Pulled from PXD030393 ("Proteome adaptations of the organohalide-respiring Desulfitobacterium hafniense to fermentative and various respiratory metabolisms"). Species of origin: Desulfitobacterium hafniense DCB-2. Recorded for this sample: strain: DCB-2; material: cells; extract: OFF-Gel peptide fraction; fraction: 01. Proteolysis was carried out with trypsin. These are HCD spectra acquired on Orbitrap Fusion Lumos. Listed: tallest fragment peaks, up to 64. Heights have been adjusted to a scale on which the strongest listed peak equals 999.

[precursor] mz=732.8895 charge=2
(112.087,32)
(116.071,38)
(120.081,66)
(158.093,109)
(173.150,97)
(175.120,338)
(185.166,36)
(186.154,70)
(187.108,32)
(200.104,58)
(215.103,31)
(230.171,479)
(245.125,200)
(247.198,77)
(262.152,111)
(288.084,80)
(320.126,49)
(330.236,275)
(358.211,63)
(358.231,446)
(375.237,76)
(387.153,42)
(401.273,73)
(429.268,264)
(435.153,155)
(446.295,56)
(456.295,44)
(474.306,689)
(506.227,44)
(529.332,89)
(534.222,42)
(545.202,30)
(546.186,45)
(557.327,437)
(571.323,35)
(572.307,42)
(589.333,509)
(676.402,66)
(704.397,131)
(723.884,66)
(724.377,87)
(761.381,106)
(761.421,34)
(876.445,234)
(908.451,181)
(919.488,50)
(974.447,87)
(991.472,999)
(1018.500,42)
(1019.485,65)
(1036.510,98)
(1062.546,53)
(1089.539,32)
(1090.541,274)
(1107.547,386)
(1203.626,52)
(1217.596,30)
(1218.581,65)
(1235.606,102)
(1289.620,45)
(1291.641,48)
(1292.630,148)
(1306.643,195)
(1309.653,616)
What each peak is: 991.472 = b7 | 474.306 = y4 | 589.333 = y5 | 230.171 = tag ion | 358.231 = b1 | 557.327 = b3 | 1107.547 = y10 | 175.120 = y1 | 330.236 = a1 | 1090.541 = b8 | 429.268 = b2 | 876.445 = b6 | 245.125 = y2-NH3 | 908.451 = y8 | 435.153 = internal FGDD | 704.397 = b4 | 262.152 = y2 | 158.093 = y1-NH3 | 761.381 = y7 | 1036.510 = y9 | 529.332 = a3 | 974.447 = b7-NH3 | 724.377 = p-NH3++ | 288.084 = internal GDD | 375.237 = y3 | 401.273 = a2 | 120.081 = immonium F | 723.884 = p-H2O++ | 676.402 = a4 | 1019.485 = y9-NH3 | 358.211 = y3-NH3 | 200.104 = internal AQ | 1062.546 = a8 | 1203.626 = b9 | 320.126 = internal FGD | 456.295 = y4-H2O | 572.307 = y5-NH3 | 387.153 = internal GDDV | 1018.500 = y9-H2O | 571.323 = y5-H2O | 761.421 = b5 | 1089.539 = y10-H2O | 112.087 = immonium R-NH3 | 187.108 = internal DV-CO | 215.103 = internal DV
Peptide matches:
  [TMT6plex]-QAQFGDDVISR 99%
Modified residues: a TMT 6/10/11-plex tag on the N-terminus
Matched intensity: 81%
Bond coverage: 10 of 10
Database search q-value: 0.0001
Source protein: Ferredoxin (Dhaf_2795, B8FXA0)
Location: 242-252
Species: Desulfitobacterium hafniense
Order not fixed by the main ion series: none